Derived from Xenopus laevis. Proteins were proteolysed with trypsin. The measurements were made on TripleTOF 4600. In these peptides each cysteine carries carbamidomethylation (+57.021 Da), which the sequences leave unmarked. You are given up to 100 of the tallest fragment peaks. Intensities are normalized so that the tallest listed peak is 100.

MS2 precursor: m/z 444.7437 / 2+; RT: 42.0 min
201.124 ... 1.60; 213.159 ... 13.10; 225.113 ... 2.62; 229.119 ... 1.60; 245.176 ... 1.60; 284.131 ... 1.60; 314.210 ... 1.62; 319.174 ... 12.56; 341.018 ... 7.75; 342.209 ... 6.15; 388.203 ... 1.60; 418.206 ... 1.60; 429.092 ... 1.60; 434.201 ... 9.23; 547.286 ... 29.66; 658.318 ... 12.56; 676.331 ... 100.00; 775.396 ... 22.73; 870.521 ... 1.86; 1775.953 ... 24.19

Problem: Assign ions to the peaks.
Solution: {"y3 +SGR": 319.174, "y4 +D": 434.201, "y5 +I": 547.286, "y6 +E": 676.331, "y7 +V": 775.396, "y7++": 388.203, "b2 +IV": 213.159, "y6-H2O": 658.318, "a3": 314.210, "int VE-CO": 201.124, "int VE": 229.119}

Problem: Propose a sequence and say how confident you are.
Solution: IVEIDSGR (99%)

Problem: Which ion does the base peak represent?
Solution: That peak, m/z 676.331, is y6: the last 6 residues (EIDSGR), charge 1+.

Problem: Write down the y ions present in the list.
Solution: y3, y4, y5, y6 and y7.

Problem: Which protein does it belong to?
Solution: Lamin-B3 (lmnb3.L, P10999), residues 225 to 232 (other genes whose proteins hold it: 2).